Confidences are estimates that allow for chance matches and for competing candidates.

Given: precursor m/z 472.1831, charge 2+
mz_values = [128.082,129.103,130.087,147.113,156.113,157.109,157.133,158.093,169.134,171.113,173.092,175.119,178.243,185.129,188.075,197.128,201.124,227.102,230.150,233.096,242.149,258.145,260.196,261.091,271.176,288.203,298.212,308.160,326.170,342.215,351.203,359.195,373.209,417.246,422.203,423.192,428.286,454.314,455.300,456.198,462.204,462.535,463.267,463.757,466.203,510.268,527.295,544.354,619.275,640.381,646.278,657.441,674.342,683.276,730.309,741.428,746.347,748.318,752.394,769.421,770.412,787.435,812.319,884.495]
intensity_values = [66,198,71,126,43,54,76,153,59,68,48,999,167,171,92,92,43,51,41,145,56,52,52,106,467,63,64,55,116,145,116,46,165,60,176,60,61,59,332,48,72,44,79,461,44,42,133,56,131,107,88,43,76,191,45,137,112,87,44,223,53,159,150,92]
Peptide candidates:
#1 MEMEM(ox)EK (prob. 85%)
Bonds covered: 4 of 6; Source protein: Uncharacterized protein (Moth_0317, Q2RLN8); Species: Moorella thermoacetica; Measured neutral mass: 942.352 Da
Interpreted peaks:
  129.103 y1-H2O
  130.087 y1-NH3
  147.113 y1
  233.096 a2
  258.145 y2-H2O
  261.091 b2
  359.195 y3-CH4SO
  423.192 y3
  619.275 y5-CH4SO
  683.276 y5
  748.318 y6-CH4SO
  812.319 y6

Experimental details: The sample was obtained from Moorella thermoacetica ATCC 39073. The digesting enzyme was trypsin. Run on Orbitrap Fusion Lumos, fragmented with HCD.